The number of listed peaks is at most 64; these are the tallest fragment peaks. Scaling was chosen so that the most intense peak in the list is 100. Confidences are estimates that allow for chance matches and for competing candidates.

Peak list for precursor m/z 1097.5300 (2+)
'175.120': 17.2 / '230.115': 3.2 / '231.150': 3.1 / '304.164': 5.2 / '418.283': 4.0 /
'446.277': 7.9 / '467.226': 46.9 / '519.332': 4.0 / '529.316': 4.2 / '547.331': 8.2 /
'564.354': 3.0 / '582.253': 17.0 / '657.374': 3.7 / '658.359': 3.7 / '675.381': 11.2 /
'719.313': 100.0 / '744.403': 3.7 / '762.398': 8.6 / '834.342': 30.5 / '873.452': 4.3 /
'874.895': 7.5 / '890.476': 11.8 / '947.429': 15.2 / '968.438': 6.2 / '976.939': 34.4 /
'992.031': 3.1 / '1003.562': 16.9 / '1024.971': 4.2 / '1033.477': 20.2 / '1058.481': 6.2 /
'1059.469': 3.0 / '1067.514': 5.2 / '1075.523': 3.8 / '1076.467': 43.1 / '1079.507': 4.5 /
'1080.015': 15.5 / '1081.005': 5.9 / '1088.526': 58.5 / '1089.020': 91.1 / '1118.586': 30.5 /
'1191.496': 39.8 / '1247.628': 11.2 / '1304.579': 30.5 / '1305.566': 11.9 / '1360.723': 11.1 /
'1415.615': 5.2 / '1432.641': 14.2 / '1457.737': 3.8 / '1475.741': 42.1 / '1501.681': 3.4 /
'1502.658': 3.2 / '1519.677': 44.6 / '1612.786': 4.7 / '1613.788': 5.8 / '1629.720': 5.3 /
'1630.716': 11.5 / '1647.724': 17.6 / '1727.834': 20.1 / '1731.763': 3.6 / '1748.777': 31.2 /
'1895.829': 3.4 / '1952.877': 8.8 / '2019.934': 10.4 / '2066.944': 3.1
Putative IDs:
1. KLGFTQSQIDEIDHDYER 99%
Modified residues: none
Chemical formula: C95H144N26O34
Monoisotopic mass: 2193.0338 Da
Mass error: +5.3 ppm
Bonds covered: 17 of 17
Protein match: Receptor-interacting serine/threonine-protein kinase 1 (RIPK1, Q13546)
Position in protein: 604-621
Taxon: Homo sapiens
Order not fixed by the main ion series: none
Peak assignments:
y1 175.12
TQ internal 230.12
y2 304.16
a4 418.28
b4 446.28
y3 467.23
a5 519.33
b5-H2O 529.32
b5 547.33
y4 582.25
b6-H2O 657.37
b6-NH3 658.36
b6 675.38
y5 719.31
b7-H2O 744.40
y6 834.34
b8-NH3 873.45
y14^2+ 874.90
b8 890.48
y7 947.43
y16^2+ 976.94
b9 1003.56
y17-NH3^2+ 1024.97
y17^2+ 1033.48
y8 1076.47
precursor-H2O^2+ 1088.53
precursor-NH3^2+ 1089.02
b10 1118.59
y9 1191.50
b11 1247.63
y10 1304.58
b12 1360.72
y11-NH3 1415.62
y11 1432.64
b13-H2O 1457.74
b13 1475.74
y12-NH3 1502.66
y12 1519.68
b14 1612.79
b14 isotope 1613.79
y13-H2O 1629.72
y13-NH3 1630.72
y13 1647.72
b15 1727.83
y14-NH3 1731.76
y14 1748.78
y15 1895.83
y16 1952.88
b17 2019.93

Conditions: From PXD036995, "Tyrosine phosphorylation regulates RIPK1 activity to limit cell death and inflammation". The origin of the sample is Homo sapiens. Sample details: strain: HEK293T; material: cells; genotype: overexpression of Flag-tagged human RIPK1; treatment: anti-Flag pull-down of Flag-RIPK1; extract: anti-Flag immunoprecipitate, in-gel tryptic digest. Proteolysis: trypsin. These are HCD spectra acquired on Orbitrap Fusion.